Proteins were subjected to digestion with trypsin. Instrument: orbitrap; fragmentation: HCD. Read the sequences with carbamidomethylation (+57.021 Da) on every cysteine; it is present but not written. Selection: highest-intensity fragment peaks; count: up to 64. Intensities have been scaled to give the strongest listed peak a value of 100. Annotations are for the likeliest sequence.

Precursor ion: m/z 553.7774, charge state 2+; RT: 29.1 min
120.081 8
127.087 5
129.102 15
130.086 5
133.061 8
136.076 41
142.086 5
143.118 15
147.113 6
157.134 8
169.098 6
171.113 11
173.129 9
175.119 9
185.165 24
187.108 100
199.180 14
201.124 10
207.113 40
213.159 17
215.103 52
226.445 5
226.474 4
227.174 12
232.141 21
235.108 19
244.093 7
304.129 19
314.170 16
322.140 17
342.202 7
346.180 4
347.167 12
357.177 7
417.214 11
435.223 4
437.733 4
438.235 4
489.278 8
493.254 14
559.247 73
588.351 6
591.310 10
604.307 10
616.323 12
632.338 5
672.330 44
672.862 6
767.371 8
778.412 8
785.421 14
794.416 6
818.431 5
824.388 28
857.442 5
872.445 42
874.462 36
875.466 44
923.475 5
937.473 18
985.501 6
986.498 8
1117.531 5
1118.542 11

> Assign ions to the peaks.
{"y1 +R": 175.119, "y2 +G": 232.141, "y3 +D": 347.167, "y5 +PD": 559.247, "y6 +L": 672.330, "y7 +I": 785.421, "y8 +S": 872.445, "b2 +AY": 235.108, "b3 +S": 322.140, "b4 +I": 435.223, "b3-H2O": 304.129, "b4-H2O": 417.214, "a2": 207.113, "Y immonium": 136.076}

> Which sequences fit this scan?
AYSILPDDGR
Confidence in the match: high